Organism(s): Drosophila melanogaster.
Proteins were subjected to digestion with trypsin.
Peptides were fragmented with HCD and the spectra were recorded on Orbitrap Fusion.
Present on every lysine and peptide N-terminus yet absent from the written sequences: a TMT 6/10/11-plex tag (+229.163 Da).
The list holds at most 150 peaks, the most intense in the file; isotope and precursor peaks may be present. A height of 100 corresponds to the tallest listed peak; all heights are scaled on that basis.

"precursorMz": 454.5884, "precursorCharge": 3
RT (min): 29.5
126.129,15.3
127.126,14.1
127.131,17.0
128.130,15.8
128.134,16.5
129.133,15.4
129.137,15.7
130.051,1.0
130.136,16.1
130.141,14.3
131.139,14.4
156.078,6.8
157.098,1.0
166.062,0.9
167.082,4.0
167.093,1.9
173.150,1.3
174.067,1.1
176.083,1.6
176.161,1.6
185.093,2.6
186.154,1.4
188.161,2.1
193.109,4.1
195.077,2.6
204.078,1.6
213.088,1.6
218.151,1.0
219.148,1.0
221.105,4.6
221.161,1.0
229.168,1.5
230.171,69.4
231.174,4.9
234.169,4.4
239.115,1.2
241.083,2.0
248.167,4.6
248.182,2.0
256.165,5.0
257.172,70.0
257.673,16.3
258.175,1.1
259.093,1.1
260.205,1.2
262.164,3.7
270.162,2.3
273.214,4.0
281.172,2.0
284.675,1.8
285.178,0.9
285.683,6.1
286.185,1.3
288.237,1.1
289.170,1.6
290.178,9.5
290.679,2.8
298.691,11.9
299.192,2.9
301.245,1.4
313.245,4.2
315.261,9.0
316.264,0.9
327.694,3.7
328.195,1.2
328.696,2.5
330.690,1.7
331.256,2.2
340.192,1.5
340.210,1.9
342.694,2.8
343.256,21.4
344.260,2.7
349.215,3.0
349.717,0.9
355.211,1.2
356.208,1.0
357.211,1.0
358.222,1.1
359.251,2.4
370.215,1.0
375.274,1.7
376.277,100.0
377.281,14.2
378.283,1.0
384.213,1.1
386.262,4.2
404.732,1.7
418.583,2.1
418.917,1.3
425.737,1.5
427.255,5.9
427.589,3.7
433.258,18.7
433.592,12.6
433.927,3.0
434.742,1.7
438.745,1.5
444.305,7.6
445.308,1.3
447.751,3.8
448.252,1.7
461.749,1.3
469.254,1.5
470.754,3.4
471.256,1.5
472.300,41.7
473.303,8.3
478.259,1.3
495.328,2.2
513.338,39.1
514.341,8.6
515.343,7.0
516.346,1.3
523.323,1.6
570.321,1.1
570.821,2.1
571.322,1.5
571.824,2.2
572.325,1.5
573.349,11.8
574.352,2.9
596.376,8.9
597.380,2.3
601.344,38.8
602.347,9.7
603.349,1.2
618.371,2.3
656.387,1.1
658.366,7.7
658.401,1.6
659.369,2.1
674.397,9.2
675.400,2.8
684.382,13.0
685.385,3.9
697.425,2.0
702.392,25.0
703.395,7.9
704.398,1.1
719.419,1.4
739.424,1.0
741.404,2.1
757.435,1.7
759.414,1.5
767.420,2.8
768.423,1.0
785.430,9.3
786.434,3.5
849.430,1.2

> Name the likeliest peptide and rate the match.
LEETM(+15.99)HK, 99%

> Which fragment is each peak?
126.13,tag reporter
127.13,tag reporter
127.13,tag reporter
128.13,tag reporter
128.13,tag reporter
129.13,tag reporter
129.14,tag reporter
130.14,tag reporter
130.14,tag reporter
131.14,tag reporter
230.17,intact tag
231.17,intact tag M+1
241.08,internal EE-H2O
257.17,y2++
257.67,y2++ M+1
258.18,y2++ M+2
259.09,internal EE
298.69,y3-CH4SO++
299.19,y3-CH4SO++ M+1
315.26,a1+
316.26,a1+ M+1
330.69,y3++
343.26,b1+
344.26,b1+ M+1
359.25,y1-NH3+
376.28,y1+
377.28,y1+ M+1
378.28,y1+ M+2
433.26,parent-CH4SO+++
433.59,parent-CH4SO+++ M+1
433.93,parent-CH4SO+++ M+2
444.31,a2+
445.31,a2+ M+1
472.30,b2+
473.30,b2+ M+1
495.33,y2-H2O+
513.34,y2+
514.34,y2+ M+1
573.35,a3+
574.35,a3+ M+1
596.38,y3-CH4SO+
597.38,y3-CH4SO+ M+1
601.34,b3+
602.35,b3+ M+1
603.35,b3+ M+2
674.40,a4+
675.40,a4+ M+1
684.38,b4-H2O+
685.39,b4-H2O+ M+1
697.43,y4-CH4SO+
702.39,b4+
703.40,b4+ M+1
704.40,b4+ M+2
785.43,b5-CH4SO+
786.43,b5-CH4SO+ M+1
849.43,b5+